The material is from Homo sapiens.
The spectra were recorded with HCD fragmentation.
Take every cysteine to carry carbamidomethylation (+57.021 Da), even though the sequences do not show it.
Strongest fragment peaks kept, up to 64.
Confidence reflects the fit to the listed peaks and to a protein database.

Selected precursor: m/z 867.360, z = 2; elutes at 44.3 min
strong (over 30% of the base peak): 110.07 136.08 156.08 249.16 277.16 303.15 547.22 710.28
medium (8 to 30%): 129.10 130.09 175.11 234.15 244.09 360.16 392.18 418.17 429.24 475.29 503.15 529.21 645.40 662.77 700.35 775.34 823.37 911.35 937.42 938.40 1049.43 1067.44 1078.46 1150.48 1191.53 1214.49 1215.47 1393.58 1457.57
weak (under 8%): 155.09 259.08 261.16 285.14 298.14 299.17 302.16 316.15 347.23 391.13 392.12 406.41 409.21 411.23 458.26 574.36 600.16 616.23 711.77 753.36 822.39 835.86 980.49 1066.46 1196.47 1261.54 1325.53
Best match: YLDQM(+15.99)EDLYEDFH - very high
Intensity explained: 67%
Backbone bonds with an ion: 11 of 12
Source protein: ATPase GET3 (GET3, O43681)
Organism: Homo sapiens
Observed mass: 1732.705 Da
Residues the ladder does not order: Y1-L2
Fragment ions:
ion	m/z
H immonium	110.07
Y immonium	136.08
y1	156.08
internal-DQ	244.09
a2	249.16
b2	277.16
y2-H2O	285.14
y2	303.15
internal-DQM(+15.99)	391.13
b3	392.18
y3	418.17
y4-H2O	529.21
y4	547.22
y10-H2O(2+)	662.77
y5	710.28
y6	823.37
b7	911.35
y7	938.40
y8-H2O	1049.43
y8	1067.44
y9-CH4SO	1150.48
y9-H2O	1196.47
y9	1214.49
y10-NH3	1325.53
y11	1457.57